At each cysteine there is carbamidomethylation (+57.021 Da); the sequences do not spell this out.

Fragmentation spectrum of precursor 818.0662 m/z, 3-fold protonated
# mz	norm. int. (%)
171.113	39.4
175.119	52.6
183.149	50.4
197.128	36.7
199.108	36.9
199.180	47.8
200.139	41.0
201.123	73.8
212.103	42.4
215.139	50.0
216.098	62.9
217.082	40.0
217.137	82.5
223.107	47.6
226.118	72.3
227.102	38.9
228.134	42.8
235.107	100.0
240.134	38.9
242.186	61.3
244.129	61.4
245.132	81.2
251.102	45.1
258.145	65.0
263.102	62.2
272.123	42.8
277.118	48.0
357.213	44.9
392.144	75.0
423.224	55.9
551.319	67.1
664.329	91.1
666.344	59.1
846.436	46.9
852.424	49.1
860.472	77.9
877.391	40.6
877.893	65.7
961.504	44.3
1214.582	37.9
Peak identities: 242.19 b2, 244.13 b4-NH3 2+, 258.15 y2-H2O, 357.21 b3, 392.14 internal DFE, 423.22 y3, 551.32 y4, 666.34 y5, 852.42 y6, 961.50 b8, 1214.58 y9
Match: LKDFELSQNYTNFWDKFEK (confidence 0.90)
PTMs: none; Elemental formula: C115H162N26O34; Precursor mass error: +0.9 ppm; Intensity explained: 28%; Cleavages seen: 8 of 18

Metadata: Digestion was done with trypsin. Mass spectrometer Q Exactive, fragmentation HCD.